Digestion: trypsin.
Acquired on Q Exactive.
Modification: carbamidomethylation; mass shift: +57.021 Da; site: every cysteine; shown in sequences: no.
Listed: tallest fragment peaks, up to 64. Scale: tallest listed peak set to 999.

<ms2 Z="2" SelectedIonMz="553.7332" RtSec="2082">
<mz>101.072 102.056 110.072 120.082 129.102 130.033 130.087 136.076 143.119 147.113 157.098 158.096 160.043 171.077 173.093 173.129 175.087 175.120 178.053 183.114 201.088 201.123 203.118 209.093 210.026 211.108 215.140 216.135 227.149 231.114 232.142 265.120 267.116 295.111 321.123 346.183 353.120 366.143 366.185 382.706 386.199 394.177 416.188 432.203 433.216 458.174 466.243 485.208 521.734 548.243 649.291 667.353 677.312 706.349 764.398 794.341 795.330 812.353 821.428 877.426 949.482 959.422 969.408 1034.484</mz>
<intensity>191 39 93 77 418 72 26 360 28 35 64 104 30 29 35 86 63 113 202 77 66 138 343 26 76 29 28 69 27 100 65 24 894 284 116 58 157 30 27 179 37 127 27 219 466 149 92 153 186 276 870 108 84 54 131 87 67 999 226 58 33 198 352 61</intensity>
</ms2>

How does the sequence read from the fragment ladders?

Converting the precursor at m/z 553.7332 (2+) to neutral mass gives 1105.452 Da.

The y series is read from the C-terminus and starts from water plus a proton (19.018):
y1 175.120: +156.102 = R
y2 232.142: +57.022 = G
y3 346.183: +114.041 = N
y4 433.216: +87.033 = S
y5 548.243: +115.027 = D
y6 649.291: +101.048 = T
y7 812.353: +163.062 = Y
y8 959.422: +147.069 = F
From the final y ion to the whole peptide (MH+): 147.04 = M(+15.99)

b series read N-terminus first; origin at a proton (1.007):
b2 295.111: +294.104 = a gap (could be F + M(+15.99), or M + Y, in either order)
b3 458.174: +163.063 = Y

The matched peptide reads M[+15.9949]FYTDSNGR and has a calculated mass of 1105.450 Da.

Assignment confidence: very strong
Peaks accounted for: y7 812.353, a2 267.116, y6 649.291, y4 433.216, imm(Y) 136.076, b2 295.111, y5 548.243, y8 959.422, parent-CH4SO 2+ 521.734, b3 458.174, b3-CH4SO 394.177, y1 175.120, b2-CH4SO 231.114, y7-H2O 794.341, imm(F) 120.082, y7-NH3 795.330, y2 232.142, y3 346.183, y4-NH3 416.188, YT internal 265.120